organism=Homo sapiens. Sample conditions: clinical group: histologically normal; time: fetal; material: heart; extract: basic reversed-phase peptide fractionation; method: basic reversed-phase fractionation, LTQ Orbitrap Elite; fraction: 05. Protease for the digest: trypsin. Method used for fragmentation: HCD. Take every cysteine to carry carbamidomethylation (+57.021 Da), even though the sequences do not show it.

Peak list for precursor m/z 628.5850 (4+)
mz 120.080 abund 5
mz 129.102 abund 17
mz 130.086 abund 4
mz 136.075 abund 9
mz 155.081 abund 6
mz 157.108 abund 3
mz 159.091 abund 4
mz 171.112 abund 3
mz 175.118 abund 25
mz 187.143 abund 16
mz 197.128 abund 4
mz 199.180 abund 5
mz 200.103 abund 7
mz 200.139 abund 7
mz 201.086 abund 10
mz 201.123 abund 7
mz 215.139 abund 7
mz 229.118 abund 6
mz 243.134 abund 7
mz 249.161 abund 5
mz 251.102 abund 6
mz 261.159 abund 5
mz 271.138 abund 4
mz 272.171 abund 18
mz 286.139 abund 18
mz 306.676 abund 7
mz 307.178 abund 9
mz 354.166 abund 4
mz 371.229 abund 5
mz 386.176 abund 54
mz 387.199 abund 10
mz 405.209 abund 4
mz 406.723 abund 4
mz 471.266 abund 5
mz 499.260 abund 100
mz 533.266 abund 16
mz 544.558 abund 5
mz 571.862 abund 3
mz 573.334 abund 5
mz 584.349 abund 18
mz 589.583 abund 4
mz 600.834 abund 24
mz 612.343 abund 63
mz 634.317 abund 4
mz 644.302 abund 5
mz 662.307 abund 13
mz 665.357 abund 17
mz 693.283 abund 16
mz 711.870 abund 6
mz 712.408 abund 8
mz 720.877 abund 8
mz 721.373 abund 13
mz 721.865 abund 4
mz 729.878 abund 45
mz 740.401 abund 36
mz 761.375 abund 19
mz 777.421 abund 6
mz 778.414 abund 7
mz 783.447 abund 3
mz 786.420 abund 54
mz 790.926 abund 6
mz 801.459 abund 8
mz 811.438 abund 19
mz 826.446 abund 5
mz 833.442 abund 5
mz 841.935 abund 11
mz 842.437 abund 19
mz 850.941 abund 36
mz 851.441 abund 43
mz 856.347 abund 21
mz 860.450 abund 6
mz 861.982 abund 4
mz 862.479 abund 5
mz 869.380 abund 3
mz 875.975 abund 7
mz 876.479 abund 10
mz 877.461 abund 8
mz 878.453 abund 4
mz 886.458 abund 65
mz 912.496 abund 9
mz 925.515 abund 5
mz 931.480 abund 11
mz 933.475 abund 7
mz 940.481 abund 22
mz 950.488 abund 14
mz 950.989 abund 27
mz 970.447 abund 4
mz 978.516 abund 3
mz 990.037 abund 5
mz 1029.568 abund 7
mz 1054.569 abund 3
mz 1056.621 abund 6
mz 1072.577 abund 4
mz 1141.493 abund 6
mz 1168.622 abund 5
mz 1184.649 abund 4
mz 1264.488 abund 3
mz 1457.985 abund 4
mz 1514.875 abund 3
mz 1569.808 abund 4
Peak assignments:
y1: 175.118
y3: 405.209
y4: 533.266
y5: 662.307
y6: 761.375
y7: 860.450
y8: 931.480
y10²⁺: 600.834
y11²⁺: 665.357
y12²⁺: 729.878
y13²⁺: 786.420
y14²⁺: 850.941
y15²⁺: 886.458
y16²⁺: 950.488
b3: 386.176
b4: 499.260
b5: 612.343
b5²⁺: 306.676
b6: 740.401
b7: 811.438
b8: 940.481
b13²⁺: 790.926
b15²⁺: 875.975
b16²⁺: 925.515
y1-H2O: 157.108
y3-H2O: 387.199
y5-H2O: 644.302
y7-H2O: 842.437
y12-H2O²⁺: 720.877
y13-H2O²⁺: 777.421
y14-H2O²⁺: 841.935
y15-H2O²⁺: 877.461
y18-H2O²⁺: 1054.569
a4: 471.266
a5: 584.349
a6: 712.408
a7: 783.447
internal-AV: 171.112
internal-QA: 200.103
internal-AE: 201.086
internal-N[Deamidated]L-CO: 201.123
internal-EL-CO: 215.139
internal-N[Deamidated]L: 229.118
internal-EL: 243.134
y12-H2O²⁺ 13C: 721.373
y14²⁺ 13C: 851.441
b15²⁺ 13C: 876.479
y16²⁺ 13C: 950.989
Top candidate: RNN[Deamidated]LLQAELEELRAVVEQTER
Conf.: possible, 60%
Next best: RN[Deamidated]NLLQAELEELRAVVEQTER [unlikely, 35%]
Too few site-determining ions to place the modification firmly.